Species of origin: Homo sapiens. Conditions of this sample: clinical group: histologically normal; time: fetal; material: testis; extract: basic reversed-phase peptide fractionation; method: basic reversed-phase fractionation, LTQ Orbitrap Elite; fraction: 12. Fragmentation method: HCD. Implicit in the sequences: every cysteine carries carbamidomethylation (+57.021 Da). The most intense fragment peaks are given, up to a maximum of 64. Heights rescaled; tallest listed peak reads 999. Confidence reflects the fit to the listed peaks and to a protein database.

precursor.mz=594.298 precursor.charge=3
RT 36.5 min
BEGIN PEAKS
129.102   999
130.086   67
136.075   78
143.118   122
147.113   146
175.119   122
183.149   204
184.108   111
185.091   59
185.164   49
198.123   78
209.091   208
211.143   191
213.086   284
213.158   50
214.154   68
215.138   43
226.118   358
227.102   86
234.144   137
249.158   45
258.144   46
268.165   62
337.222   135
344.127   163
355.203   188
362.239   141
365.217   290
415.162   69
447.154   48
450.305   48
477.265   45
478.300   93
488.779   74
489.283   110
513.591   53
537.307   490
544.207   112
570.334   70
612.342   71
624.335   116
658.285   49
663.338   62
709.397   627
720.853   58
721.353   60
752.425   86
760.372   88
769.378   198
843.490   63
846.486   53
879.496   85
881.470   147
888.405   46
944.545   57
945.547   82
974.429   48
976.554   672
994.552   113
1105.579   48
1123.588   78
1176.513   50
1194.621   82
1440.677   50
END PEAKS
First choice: DKPDMAEIEKFDKSK, very high, 99%
Calculated mass: 1779.8713 Da
Explained intensity: 49%
Cleavages seen: 13 of 14
From protein: Thymosin beta-4 (TMSB4X, P62328)
Residues: 3-17
Species: Homo sapiens
Ion assignments:
129.102	y1-H2O
130.086	y1-NH3
147.113	y1
226.118	b2-H2O
227.102	b2-NH3
234.144	y2
344.127	int PDM
362.239	y3
415.162	int PDMA
447.154	int DMAE
477.265	y4
488.779	y8-H2O++
544.207	int PDMAE
624.335	y5
658.285	b6
663.338	y11++
720.853	y12++
721.353	y12++ isotope
752.425	y6
760.372	y13-H2O++
769.378	y13++
881.470	y7
976.554	y8-H2O
994.552	y8
1105.579	y9-H2O
1123.588	y9
1194.621	y10